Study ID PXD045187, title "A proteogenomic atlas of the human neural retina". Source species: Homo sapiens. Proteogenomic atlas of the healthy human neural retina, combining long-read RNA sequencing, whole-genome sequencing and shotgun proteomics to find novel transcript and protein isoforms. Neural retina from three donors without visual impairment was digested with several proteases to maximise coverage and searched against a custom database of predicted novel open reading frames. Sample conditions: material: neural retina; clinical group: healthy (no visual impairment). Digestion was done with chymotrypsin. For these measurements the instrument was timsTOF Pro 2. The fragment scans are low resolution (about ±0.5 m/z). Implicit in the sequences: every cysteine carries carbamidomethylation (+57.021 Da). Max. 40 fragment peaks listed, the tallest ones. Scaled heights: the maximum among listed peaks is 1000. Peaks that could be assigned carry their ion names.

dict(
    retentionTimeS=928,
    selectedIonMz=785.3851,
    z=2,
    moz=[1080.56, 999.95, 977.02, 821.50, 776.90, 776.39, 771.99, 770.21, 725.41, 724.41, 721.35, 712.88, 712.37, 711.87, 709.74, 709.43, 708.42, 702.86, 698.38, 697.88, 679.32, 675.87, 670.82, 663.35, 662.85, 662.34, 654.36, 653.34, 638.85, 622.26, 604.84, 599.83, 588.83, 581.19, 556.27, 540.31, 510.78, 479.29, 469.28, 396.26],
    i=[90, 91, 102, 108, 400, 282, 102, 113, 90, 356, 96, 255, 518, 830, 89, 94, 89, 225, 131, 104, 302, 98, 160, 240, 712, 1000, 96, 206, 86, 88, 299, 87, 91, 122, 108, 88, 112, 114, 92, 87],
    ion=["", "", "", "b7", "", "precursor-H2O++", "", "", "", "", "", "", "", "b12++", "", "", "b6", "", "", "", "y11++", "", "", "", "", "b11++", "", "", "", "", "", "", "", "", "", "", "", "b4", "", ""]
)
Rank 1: VLEHTKIEEEDVE
Assignment confidence: 99%
Elemental formula: C67H108N16O27; Monoisotopic mass: 1568.7570 Da; Mass error: -0.9 ppm; Matched intensity: 33%; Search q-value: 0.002; Source protein: Phosducin (PDC, P20941); Position in protein: 234-246